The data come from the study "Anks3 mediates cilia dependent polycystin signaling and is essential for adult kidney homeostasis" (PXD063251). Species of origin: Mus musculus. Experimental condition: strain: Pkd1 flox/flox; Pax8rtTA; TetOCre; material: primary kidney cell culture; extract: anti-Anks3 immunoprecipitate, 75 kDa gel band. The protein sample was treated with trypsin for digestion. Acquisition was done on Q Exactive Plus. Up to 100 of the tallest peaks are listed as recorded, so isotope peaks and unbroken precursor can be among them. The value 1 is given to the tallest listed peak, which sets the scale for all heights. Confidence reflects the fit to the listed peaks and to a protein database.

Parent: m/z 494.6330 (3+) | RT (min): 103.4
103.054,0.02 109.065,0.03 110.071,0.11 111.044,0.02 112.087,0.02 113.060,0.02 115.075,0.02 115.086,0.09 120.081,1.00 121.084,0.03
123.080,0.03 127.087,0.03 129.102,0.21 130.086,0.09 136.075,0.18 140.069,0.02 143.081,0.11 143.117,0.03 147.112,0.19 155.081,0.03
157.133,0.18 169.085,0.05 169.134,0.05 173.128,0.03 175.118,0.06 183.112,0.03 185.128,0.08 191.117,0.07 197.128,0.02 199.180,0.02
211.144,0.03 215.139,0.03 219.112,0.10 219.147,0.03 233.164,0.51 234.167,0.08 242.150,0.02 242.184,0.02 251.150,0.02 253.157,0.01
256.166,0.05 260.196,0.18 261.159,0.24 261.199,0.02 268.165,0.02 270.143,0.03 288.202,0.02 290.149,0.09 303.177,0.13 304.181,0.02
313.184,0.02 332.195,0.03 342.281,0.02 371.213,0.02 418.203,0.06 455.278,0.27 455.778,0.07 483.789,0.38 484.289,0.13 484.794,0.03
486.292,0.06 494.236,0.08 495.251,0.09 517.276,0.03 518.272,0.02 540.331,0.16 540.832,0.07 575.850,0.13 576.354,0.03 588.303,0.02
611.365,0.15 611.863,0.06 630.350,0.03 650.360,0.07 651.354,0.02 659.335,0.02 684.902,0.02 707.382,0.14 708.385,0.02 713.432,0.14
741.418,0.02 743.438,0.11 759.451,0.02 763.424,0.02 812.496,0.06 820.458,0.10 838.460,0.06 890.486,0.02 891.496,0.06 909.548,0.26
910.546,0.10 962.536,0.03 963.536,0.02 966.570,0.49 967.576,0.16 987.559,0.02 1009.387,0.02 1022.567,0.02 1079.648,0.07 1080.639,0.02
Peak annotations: y1 +K (147.112), y2 +I (260.196), y4 +PE (486.292), y6 +AR (713.432), y7 +V (812.496), y8 +P (909.548), y8^2 (455.278), y9 +G (966.570), y9^2 (483.789), y10 +L (1079.648), y10^2 (540.331), y11^2 +A (575.850), y12^2 +A (611.365), y13^2 +F (684.902), b2 +LF (261.159), b3 +A (332.195), y1-H2O (129.102), y1-NH3 (130.086), y2-H2O (242.184), y5-NH3^2 (313.184), a2 (233.164), AA-CO internal (115.086), GP-CO internal (127.087), AA internal (143.081), GP internal (155.081), AL-CO internal (157.133), PV-CO internal (169.134), AL internal (185.128), FA-CO internal (191.117), PV internal (197.128), FA internal (219.112), ALG internal (242.150), AAL internal (256.166), LGP internal (268.165), FAA internal (290.149), PVARPE internal (650.360), R-NH3 immonium (112.087), F immonium (120.081), F immonium 13C (121.084), a2 13C (234.167), y2 13C (261.199), y8^2 13C (455.778), y9^2 13C (484.289), y9^2 13C2 (484.794), y10^2 13C (540.832), y11^2 13C (576.354), y12^2 13C (611.863), y8 13C (910.546), y9 13C (967.576)
Rank 1: LFAALGPVARPEIK [high]
Modifications: none
Precursor mass error: +0.4 ppm
Matched intensity: 76%
Backbone bonds with an ion: 11 of 13
Source protein: FAST kinase domain-containing protein 1, mitochondrial (Fastkd1, Q6DI86)
Position in protein: 295-308
Measured neutral mass: 1480.877 Da